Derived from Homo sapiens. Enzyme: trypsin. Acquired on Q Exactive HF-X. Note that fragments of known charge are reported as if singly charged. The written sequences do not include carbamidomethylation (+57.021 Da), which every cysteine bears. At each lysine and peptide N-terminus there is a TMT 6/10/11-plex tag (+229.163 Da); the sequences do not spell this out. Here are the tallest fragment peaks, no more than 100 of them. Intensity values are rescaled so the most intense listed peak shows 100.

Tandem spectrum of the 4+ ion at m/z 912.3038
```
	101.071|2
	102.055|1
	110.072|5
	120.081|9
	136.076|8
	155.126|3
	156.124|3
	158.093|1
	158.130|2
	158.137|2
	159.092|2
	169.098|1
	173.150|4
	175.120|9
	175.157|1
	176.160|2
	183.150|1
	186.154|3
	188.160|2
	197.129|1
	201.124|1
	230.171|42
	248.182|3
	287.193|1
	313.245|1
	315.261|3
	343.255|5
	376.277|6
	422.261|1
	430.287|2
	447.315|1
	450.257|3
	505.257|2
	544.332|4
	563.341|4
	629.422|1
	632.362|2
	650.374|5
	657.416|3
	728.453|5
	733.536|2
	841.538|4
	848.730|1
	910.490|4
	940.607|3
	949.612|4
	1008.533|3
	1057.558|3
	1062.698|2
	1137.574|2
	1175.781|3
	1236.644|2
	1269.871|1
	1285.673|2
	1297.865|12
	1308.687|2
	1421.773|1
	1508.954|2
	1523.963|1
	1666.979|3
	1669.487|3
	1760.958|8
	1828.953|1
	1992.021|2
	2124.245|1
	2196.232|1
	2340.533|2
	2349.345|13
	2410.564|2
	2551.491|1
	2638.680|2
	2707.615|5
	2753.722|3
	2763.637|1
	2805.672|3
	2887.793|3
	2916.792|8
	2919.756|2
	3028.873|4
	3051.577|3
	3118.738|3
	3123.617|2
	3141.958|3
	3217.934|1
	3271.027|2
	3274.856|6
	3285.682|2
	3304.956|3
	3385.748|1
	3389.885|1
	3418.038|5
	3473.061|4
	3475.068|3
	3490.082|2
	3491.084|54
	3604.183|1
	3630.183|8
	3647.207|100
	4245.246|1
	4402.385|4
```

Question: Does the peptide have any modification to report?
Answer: No, nothing to report.

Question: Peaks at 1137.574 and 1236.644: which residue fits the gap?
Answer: For a gap of 99.070, the match is valine (V), with residue mass 99.068.

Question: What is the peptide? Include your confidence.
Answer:
1. LSNLALVKPEKTKAVENYLIQMAR | 99%

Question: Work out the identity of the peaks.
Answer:
- 101.07: immonium Q
- 102.06: immonium E
- 136.08: immonium Y
- 158.09: y_1-17
- 175.12: y_1
- 230.17: intact tag
- 315.26: a_1
- 343.26: b_1
- 430.29: b_2
- 505.26: y_4
- 544.33: b_3
- 629.42: a_4
- 657.42: b_4
- 728.45: b_5
- 841.54: b_6
- 940.61: b_7
- 1008.53: y_8
- 1137.57: y_9
- 1236.64: y_10
- 1269.87: a_8
- 1297.87: b_8
- 1523.96: b_10
- 2349.35: y_16
- 2410.56: b_14
- 2638.68: b_16
- 2805.67: y_18
- 3028.87: b_19
- 3141.96: b_20